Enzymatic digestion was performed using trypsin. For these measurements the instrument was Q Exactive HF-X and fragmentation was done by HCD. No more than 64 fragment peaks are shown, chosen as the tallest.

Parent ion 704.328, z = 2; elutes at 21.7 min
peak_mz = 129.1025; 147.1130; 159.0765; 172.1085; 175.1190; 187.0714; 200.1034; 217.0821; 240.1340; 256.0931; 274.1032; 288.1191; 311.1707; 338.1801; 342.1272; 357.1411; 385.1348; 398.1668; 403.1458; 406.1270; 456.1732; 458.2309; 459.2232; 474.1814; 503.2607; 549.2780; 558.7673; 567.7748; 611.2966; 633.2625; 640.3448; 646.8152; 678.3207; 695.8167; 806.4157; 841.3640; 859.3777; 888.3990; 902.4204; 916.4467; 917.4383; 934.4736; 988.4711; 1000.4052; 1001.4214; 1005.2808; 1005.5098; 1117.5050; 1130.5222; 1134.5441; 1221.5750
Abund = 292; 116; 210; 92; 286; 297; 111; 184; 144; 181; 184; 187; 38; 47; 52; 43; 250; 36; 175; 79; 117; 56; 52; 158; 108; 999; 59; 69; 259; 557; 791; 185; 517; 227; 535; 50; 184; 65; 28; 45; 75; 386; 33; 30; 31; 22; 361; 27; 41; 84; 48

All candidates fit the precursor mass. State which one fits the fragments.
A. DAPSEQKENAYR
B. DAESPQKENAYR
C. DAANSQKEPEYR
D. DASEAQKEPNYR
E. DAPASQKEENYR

D; DASEAQKEPNYR. The b and y ions that match come to 6 for A, 9 for B, 6 for C, 18 for D and 6 for E.

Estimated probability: 99%
Ion assignments:
- 175.1190: y1
- 338.1801: y2
- 549.2780: y4
- 678.3207: y5
- 806.4157: y6
- 934.4736: y7
- 1005.5098: y8
- 503.2607: y8++
- 1134.5441: y9
- 567.7748: y9++
- 1221.5750: y10
- 611.2966: y10++
- 646.8152: y11++
- 187.0714: b2
- 274.1032: b3
- 403.1458: b4
- 474.1814: b5
- 859.3777: b8
- 917.4383: y7-NH3
- 459.2232: y7-NH3++
- 256.0931: b3-H2O
- 385.1348: b4-H2O
- 456.1732: b5-H2O
- 841.3640: b8-H2O
- 159.0765: a2
- 695.8167: precursor-NH3++
- 172.1085: internal AQ-CO
- 200.1034: internal AQ
- 217.0821: internal SE
- 288.1191: internal ASE